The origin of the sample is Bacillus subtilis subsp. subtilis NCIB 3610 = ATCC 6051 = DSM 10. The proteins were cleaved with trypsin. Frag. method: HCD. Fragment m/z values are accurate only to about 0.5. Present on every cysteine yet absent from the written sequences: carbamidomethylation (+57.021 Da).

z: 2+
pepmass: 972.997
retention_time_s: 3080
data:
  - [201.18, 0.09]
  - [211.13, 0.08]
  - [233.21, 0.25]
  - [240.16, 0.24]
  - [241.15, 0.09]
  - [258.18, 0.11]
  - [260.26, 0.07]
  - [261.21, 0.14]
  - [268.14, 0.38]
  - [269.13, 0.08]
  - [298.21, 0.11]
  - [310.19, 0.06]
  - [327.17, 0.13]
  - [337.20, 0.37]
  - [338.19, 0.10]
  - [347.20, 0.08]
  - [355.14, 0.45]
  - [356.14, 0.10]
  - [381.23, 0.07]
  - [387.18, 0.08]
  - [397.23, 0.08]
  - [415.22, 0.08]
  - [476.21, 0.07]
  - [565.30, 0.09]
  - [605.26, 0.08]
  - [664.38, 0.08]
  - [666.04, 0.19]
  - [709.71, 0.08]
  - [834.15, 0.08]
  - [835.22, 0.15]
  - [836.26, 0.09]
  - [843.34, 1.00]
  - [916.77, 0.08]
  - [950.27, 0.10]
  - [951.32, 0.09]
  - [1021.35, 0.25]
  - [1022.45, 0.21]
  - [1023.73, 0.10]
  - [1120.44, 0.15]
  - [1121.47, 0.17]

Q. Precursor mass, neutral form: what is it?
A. In daltons, 1943.979, from (m/z − 1.00728) × 2.

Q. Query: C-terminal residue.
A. K, lysine.

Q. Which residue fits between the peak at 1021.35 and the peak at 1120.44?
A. Gap: 99.09 | Match: valine (V) | Residue mass: 99.07

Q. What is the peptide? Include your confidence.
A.
1. IFPGISPIVADTEEEAEK | firm

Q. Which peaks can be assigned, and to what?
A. a_2 at 233.21 | b_2 at 261.21 | y_3 at 347.20 | a_4 at 387.18 | b_4-H2O at 397.23 | b_4 at 415.22 | y_4 at 476.21 | y_5 at 605.26 | y_12++ at 666.04 | y_7 at 835.22 | y_7 M+1 at 836.26 | y_16++ at 843.34 | y_17++ at 916.77 | y_8 at 950.27 | y_9 at 1021.35 | y_10 at 1120.44

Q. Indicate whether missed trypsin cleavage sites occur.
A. No missed cleavages.